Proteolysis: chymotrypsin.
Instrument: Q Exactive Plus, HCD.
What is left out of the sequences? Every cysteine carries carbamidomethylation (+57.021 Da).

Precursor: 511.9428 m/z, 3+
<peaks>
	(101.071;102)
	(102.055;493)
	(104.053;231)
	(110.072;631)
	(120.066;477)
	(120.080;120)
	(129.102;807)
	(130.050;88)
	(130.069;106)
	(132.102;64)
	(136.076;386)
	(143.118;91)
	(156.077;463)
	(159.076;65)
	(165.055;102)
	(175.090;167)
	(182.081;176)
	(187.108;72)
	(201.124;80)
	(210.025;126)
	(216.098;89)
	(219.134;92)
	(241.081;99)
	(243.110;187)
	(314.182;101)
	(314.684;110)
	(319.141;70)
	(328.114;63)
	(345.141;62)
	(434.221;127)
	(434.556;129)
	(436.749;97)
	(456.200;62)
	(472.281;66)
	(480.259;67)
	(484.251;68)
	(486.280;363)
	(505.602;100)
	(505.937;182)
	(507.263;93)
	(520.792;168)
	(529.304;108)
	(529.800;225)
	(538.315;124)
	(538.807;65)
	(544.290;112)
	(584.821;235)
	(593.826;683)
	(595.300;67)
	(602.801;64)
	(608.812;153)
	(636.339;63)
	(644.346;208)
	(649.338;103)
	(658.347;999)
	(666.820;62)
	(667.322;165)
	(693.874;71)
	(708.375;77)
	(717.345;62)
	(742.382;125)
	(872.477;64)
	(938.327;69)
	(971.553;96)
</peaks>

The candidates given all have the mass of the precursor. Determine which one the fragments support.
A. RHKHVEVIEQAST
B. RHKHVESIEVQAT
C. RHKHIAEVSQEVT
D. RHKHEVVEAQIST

Option C: RHKHIAEVSQEVT. b and y ion matches: 1 for A, 1 for B, 9 for C and 1 for D.

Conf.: 99%
Interpreted peaks:
ion	m/z
imm Q	101.071
y1-H2O	102.055
imm H	110.072
y1	120.066
VS internal	187.108
y2-H2O	201.124
SQ internal	216.098
y2	219.134
SQE internal	345.141
b7(2+)	436.749
b8(2+)	486.280
parent-H2O(3+)	505.937
b9-H2O(2+)	520.792
b9(2+)	529.800
b10-H2O(2+)	584.821
b10(2+)	593.826
b11-H2O(2+)	649.338
b11(2+)	658.347
b7	872.477
b8	971.553